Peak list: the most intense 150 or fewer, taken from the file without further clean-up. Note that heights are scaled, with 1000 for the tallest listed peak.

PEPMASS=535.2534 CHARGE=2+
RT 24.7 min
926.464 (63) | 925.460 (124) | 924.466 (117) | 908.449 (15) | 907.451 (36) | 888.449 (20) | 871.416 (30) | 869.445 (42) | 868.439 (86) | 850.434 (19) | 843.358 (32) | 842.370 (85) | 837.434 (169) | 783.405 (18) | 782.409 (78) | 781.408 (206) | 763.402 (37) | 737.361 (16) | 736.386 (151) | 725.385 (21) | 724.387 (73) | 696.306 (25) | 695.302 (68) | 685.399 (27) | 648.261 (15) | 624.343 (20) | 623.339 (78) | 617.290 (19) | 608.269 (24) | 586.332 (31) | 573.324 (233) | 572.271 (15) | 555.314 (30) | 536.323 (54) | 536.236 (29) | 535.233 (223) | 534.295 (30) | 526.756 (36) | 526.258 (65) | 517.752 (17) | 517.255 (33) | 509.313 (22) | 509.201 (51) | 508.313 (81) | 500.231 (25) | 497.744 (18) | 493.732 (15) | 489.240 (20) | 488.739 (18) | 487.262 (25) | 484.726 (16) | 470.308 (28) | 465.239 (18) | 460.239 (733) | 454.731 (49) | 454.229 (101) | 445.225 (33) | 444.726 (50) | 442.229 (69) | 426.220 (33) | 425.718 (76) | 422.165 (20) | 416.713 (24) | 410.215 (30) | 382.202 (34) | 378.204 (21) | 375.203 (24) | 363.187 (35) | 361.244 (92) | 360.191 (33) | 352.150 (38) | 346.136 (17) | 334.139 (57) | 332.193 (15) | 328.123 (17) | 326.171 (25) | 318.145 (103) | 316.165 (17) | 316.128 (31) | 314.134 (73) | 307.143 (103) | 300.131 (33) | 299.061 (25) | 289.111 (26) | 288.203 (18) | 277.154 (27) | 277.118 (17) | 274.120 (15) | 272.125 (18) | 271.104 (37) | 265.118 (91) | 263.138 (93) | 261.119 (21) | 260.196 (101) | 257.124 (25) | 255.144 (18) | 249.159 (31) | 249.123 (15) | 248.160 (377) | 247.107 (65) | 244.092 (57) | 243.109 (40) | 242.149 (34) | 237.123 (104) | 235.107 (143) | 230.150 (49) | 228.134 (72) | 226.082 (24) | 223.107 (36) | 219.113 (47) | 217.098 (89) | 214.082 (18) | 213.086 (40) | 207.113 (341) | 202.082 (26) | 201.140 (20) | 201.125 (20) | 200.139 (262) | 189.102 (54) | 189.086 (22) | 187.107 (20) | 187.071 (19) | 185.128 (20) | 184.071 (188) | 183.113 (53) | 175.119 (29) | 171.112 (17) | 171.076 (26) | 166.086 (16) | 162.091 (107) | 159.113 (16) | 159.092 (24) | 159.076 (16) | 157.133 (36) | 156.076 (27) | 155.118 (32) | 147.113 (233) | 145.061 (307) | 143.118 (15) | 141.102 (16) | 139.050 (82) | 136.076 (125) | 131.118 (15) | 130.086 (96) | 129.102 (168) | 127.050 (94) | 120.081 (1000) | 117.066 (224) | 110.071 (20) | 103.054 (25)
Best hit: NLFSVSDC[Carbamidomethyl]K (prob. 0.99)
Mods: carbamidomethylation on C8 | Mass error: +1.2 ppm | Share of listed intensity explained: 22% | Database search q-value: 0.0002 | Order not fixed by the main ion series: N1-L2
Explained peaks: Imm-F (120.081), y1-18 (129.102), y1-17 (130.086), y1 (147.113), a2 (200.139), a2 13C (201.140), b2 (228.134), y2 (307.143), b3 (375.203), y3 (422.165), y4 (509.201), y5 (608.269), y6 (695.302), y6 13C (696.306), y7 (842.370)

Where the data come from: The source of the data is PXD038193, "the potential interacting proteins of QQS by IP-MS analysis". The biological material was derived from Arabidopsis thaliana. Conditions of this sample: material: anthers; time: flower stage 12-15; genotype: wild type; extract: anti-FLAG immunoprecipitation. Digestion protease: trypsin. MS instrument: LTQ | fragmentation: HCD.